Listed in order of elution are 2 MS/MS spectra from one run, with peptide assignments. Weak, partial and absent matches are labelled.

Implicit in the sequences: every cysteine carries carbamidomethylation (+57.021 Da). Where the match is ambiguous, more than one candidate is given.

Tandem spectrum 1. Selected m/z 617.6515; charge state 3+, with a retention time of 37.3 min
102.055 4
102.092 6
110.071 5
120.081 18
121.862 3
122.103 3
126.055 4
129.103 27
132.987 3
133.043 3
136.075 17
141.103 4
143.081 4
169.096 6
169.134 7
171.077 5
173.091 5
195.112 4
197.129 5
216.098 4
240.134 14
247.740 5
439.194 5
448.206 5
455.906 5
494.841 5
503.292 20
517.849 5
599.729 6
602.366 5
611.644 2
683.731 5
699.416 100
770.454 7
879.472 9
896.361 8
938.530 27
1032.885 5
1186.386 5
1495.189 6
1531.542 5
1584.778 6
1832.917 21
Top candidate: QSYGGYKEPAAPVSIQR 90%
Chemical formula: C82H127N23O26 | Backbone bonds with an ion: 6 of 16 | Species: Homo sapiens
Peak annotations: y4 at 503.292; y5 at 602.366; y6 at 699.416; y7 at 770.454; y9 at 938.530; b2 at 216.098; b8-H2O++ at 448.206; precursor-H2O+++ at 611.644; int. PA-CO at 141.103; int. AA at 143.081; int. PA at 169.096; int. PV-CO at 169.134; int. PV at 197.129; int. PAA at 240.134; imm. E at 102.055; imm. Y at 136.075

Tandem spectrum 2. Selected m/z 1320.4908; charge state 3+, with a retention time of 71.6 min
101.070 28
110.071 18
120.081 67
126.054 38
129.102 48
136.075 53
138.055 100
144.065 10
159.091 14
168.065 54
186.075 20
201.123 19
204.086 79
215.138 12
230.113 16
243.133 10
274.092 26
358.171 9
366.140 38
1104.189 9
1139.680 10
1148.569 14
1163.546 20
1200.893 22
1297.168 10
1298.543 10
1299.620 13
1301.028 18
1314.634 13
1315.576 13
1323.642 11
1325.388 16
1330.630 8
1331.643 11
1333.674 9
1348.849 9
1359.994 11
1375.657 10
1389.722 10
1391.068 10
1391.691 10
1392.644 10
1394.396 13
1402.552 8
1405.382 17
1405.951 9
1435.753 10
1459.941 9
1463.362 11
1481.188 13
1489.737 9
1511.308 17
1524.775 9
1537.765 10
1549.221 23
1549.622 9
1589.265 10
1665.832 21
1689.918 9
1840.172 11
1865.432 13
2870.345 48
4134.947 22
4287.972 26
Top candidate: no confident match

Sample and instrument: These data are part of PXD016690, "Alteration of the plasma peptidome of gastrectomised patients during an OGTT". Derived from Homo sapiens. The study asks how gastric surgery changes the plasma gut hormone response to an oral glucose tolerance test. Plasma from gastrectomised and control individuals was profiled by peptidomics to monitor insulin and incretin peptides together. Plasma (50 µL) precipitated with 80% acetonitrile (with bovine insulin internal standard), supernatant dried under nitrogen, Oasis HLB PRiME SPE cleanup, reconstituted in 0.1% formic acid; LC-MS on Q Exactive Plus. Recorded for this sample: material: blood plasma; extract: acetonitrile precipitation and HLB solid-phase extraction (peptides). Undigested sample; no protease applied.